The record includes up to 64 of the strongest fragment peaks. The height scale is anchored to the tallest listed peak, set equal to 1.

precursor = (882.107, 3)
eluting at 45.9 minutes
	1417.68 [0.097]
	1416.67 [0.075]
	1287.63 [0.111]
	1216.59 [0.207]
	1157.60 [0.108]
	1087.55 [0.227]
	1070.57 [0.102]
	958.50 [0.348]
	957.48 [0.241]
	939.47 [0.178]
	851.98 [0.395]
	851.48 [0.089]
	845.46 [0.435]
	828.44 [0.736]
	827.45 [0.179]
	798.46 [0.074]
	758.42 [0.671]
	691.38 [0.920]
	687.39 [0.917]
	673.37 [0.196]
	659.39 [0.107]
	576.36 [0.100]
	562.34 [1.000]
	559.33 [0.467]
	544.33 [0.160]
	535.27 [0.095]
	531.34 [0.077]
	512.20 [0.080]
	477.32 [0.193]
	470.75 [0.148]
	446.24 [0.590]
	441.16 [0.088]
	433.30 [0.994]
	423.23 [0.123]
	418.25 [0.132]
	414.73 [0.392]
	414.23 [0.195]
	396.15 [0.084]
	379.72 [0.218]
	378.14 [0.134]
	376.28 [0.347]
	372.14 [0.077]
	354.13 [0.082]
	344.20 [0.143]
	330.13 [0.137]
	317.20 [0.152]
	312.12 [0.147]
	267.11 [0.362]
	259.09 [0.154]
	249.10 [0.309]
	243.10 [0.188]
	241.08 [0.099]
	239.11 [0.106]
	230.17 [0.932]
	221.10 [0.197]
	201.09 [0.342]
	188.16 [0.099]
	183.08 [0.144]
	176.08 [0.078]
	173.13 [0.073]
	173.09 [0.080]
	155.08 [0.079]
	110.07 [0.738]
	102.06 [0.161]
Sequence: (tmt)-CELQAALEEAEASLEHEEGK(tmt) (tentative); or (tmt)-CEIQAALEEAEASLEHEEGK(tmt) (tentative)
Leucine and isoleucine cannot be told apart here.
Identified fragments (first sequence): y3 562.34, y2 433.30, tag ion 230.17, y4 691.38, imm. H 110.07, y5 828.44, y5^2 414.73, y1 376.28, y6 957.48, y4-H2O 673.37, y6-H2O 939.47, imm. E 102.06, y3-H2O 544.33, internal EEA-H2O 312.12, internal EEA 330.13, internal EHE-H2O 378.14, y8 1157.60, y7 1070.57, internal EHE 396.15

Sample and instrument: This one is from Mus musculus. Recorded for this sample: strain: C57BL/6 background; material: tibialis anterior muscle; health: mixed: healthy and Duchenne muscular dystrophy models; time: 16 weeks of age; multiplexed genotypes: wild type, mdx, mdx52 (3 mice each); fraction: IEF fraction 24. The digestion used trypsin. Instrument and fragmentation method: Q Exactive, HCD.